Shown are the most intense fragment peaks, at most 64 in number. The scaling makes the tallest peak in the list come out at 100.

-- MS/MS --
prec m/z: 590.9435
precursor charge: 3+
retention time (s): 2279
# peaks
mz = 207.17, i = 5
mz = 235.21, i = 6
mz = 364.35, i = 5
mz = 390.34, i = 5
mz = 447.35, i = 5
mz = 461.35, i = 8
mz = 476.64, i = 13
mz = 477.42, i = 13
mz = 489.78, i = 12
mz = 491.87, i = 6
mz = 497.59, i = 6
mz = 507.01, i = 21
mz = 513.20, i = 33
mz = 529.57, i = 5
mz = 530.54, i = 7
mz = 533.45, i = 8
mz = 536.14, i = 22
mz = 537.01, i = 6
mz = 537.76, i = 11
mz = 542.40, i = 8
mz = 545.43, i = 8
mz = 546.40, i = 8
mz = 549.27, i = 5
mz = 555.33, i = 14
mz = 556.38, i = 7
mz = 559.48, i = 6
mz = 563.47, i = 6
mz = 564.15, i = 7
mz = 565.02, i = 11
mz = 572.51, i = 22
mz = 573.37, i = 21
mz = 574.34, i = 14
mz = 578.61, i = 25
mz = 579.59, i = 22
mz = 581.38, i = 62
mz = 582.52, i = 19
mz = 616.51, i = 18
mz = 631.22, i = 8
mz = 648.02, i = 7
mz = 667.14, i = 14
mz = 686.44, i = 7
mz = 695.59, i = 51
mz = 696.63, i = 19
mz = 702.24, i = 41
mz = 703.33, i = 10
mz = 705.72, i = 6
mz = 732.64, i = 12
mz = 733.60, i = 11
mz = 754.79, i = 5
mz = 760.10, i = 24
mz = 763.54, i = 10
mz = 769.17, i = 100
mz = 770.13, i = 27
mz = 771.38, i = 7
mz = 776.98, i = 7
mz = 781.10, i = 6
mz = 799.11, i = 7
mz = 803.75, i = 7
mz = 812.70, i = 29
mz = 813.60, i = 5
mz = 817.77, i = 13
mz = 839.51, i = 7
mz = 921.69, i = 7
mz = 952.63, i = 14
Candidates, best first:
1. FSFGTAAHPIEHGEDR, secure
Modifications: none
Monoisotopic mass: 1769.8121 Da
From protein: Ubiquitin carboxyl-terminal hydrolase 32 (Usp32, F8VPZ3)
Location: 431-446
Observed mass: 1769.809 Da
Peak identities:
952.63 → y8
476.64 → y8 2+
545.43 → y9 2+
616.51 → y11 2+
667.14 → y12 2+
695.59 → y13 2+
769.17 → y14 2+
513.20 → y14 3+
812.70 → y15 2+
235.21 → b2
799.11 → b15 2+
760.10 → y14-H2O 2+
207.17 → a2

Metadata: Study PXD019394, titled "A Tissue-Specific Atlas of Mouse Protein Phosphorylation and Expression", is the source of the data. Taxonomy: Mus musculus. Conditions of this sample: run type: fraction series; material: brain; extract: whole proteome, in-gel tryptic digest; fraction: 3. The enzyme used for digestion was trypsin. Fragment spectra were generated by CID and measured on LTQ Orbitrap. Expect fragment mass errors of up to 0.5 m/z.